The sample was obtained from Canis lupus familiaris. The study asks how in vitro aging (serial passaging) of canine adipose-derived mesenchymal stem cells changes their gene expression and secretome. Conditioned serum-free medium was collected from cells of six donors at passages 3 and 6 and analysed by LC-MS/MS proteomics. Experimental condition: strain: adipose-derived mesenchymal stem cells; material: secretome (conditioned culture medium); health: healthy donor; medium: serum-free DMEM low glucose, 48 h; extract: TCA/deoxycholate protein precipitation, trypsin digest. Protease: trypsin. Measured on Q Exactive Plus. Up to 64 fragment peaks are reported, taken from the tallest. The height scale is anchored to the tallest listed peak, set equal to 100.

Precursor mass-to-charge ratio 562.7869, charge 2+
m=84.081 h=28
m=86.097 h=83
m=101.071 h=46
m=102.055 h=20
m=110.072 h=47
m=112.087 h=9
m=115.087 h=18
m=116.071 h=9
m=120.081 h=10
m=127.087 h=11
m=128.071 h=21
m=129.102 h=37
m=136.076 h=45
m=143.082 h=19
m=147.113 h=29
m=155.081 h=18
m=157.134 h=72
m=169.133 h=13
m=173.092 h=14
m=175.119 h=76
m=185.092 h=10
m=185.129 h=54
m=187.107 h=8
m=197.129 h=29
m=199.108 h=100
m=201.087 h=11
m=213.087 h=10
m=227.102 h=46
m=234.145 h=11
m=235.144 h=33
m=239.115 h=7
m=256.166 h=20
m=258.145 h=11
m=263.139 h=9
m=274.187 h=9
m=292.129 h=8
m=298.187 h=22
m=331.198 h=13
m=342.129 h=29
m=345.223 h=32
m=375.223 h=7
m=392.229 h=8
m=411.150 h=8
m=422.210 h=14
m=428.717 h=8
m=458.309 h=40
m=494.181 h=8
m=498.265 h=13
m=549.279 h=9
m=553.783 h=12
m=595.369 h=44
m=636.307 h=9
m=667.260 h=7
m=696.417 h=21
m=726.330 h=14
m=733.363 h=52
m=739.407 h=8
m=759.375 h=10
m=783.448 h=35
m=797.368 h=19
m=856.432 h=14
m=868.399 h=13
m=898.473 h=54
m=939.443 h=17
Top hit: (+26)-EADSTHLAVR
How sure: 60%
Also possible: none
Measured neutral mass: 1123.559 Da
Assignments: 86.097 = imm L/I, 102.055 = imm E, 110.072 = imm H, 112.087 = imm R-NH3, 128.071 = a1, 157.134 = LA-CO internal, 175.119 = y1, 185.129 = LA internal, 199.108 = a2, 227.102 = b2, 239.115 = TH internal, 274.187 = y2, 298.187 = y5²⁺, 342.129 = b3, 345.223 = y3, 392.229 = y7²⁺, 411.150 = b4-H2O, 458.309 = y4, 553.783 = prec-H2O²⁺, 595.369 = y5, 696.417 = y6, 783.448 = y7, 898.473 = y8